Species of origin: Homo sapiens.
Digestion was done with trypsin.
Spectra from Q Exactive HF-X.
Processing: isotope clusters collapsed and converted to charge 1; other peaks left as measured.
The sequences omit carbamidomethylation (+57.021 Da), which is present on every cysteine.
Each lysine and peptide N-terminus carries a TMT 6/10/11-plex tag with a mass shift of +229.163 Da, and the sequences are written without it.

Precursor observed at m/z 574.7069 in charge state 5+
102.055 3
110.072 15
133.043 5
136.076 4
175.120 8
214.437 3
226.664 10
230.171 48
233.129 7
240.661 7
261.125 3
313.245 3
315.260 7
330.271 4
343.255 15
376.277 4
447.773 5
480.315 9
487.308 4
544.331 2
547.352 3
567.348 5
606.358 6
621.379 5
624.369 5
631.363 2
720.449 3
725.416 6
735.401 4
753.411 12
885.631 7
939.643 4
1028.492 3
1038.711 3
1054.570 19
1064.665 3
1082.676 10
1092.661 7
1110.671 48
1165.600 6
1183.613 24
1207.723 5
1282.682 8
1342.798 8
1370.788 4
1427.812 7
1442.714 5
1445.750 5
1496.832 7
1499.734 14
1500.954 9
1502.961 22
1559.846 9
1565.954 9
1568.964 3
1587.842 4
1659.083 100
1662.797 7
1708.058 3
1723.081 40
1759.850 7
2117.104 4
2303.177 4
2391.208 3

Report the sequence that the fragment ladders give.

Precursor record: m/z 574.7069 | charge 5+ | neutral mass 2868.498 Da.

y series (read from the C-terminus; start 19.018, water plus a proton):
y1 175.120: +156.102 = R
y ion 1054.570: +879.450 = a gap of unknown composition
y ion 1183.613: +129.043 = E
y ion 1282.682: +99.069 = V
y ion 1442.714: +160.032 = C(+57.02)
y ion 1499.734: +57.020 = G
y ion 1662.797: +163.063 = Y
y ion 1759.850: +97.053 = P
y ion 2117.104: +357.254 = K(+229.16)
y ion 2303.177: +186.073 = possibly W, or A + D, or E + G (order not shown)
Final y -> MH+: 566.33 = a gap of unknown composition

Start at 1.007 (a proton) and follow the b series from the N-terminus:
b1 343.255: +342.248 = L/I with the terminal +229.16
b2 480.315: +137.060 = H
b3 567.348: +87.033 = S
b4 624.369: +57.021 = G
b5 753.411: +129.042 = E
b6 1110.671: +357.260 = K(+229.16)
b7 1207.723: +97.052 = P
b8 1370.788: +163.065 = Y
b9 1427.812: +57.024 = G
b10 1587.842: +160.030 = C(+57.02)

Reading, N- to C-terminus: LHSGEKPYGCVE[gap 879.450]R (unresolved stretches are given as masses). Mass does not tell L from I, so L stands for either.

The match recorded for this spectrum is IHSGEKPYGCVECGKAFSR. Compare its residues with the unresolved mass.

C[+57.0215]GK[+229.1629]AFS weighs 879.448, for the gap of 879.450.
Peptide mass: 2868.498 Da (calculated).

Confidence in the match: secure
Fragment annotation:
  175.120 y1
  447.773 y6^2+
  1054.570 y7
  1183.613 y8
  1282.682 y9
  1442.714 y10
  1499.734 y11
  1662.797 y12
  1759.850 y13
  2117.104 y14
  2303.177 y16
  343.255 b1
  480.315 b2
  240.661 b2^2+
  567.348 b3
  624.369 b4
  753.411 b5
  1110.671 b6
  1207.723 b7
  1370.788 b8
  1427.812 b9
  1587.842 b10
  1165.600 y8-H2O
  606.358 b4-H2O
  735.401 b5-H2O
  1092.661 b6-H2O
  315.260 a1
  725.416 a5
  1082.676 a6
  1342.798 a8
  1559.846 a10
  233.129 int. PY-CO
  261.125 int. PY
  487.308 int. EK
  544.331 int. GEK
  631.363 int. SGEK
  102.055 Imm-E
  110.072 Imm-H
  133.043 Imm-C(cam)
  136.076 Imm-Y
  230.171 cleaved tag